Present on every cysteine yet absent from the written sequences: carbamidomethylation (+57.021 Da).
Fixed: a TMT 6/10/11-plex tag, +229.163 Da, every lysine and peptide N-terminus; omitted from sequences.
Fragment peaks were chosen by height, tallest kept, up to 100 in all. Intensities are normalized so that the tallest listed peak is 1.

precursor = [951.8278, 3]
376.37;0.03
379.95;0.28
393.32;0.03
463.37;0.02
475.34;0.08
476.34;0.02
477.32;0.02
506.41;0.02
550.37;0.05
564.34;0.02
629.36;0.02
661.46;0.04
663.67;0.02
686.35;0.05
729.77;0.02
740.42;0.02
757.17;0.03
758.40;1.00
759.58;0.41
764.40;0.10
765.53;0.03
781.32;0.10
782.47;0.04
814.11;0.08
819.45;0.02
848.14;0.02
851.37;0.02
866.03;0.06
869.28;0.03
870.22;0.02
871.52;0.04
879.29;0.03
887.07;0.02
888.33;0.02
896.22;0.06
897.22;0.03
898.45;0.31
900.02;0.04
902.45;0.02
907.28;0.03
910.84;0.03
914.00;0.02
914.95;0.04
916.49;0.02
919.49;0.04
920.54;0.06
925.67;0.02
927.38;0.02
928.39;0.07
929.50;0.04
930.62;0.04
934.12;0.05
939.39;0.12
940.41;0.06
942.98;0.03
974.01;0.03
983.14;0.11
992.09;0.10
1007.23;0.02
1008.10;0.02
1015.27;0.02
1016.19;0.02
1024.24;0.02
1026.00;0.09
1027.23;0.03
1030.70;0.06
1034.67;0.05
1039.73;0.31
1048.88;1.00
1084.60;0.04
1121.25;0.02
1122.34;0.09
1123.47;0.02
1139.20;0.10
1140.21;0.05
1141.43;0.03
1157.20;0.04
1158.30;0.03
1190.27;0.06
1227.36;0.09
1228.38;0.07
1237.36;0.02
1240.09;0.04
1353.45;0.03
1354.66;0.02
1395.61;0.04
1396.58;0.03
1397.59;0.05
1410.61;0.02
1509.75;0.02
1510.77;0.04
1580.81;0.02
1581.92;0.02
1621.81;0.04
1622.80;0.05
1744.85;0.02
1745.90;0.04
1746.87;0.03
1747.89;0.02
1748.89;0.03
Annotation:
376.37  y1+ +K
564.34  y3+ +ST
661.46  y4+ +P
758.40  y5+ +P
379.95  y5++
871.52  y6+ +L
928.39  y7+ +G
814.11  y17++
1190.27  y27++
475.34  b3+ +TGS
629.36  b5+ +PG
686.35  b6+ +G
939.39  b9+ +PGV
1227.36  b13+
1395.61  b15+ +PA
1509.75  b17+ +GG
1580.81  b18+ +A
992.09  b24++
1048.88  b25++ +L
1122.34  b12-H2O+
983.14  b24-H2O++
1039.73  b25-H2O++
476.34  b3+ isotope
759.58  y5+ isotope
929.50  y7+ isotope
940.41  b9+ isotope
1123.47  b12-H2O+ isotope
1228.38  b13+ isotope
1396.58  b15+ isotope
1581.92  b18+ isotope
Proposed sequence: TGSPGGPGVSGGSPAGGAGGGSSGLPPSTK - 99%
Elemental formula: C114[13C]8H199N33[15N]2O43; Precursor mass error: -1.9 ppm; Explained intensity: 62%; Cleavages seen: 14 of 29; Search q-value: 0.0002; Protein match: Cytoplasmic dynein 1 light intermediate chain 1 (DYNC1LI1, Q9Y6G9); Taxon: Homo sapiens; Neutral mass: 2852.462 Da; Order taken from the database: T1-S3, P4-G5, P7-V9, S10-S13, P14-A15, G19-S23, S28-T29

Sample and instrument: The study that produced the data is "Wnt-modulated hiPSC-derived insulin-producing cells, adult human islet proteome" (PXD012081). The sample was prepared from Homo sapiens. Sample conditions: run type: fraction series; material: hiPSC-derived pancreatic endocrine cells and adult pancreatic islets (mixed in TMT pool); extract: basic pH reversed-phase peptide fraction. Cleaved with trypsin. Recorded with CID fragmentation (instrument: Orbitrap Fusion). Fragments were measured at unit resolution, so match them within 0.5 m/z.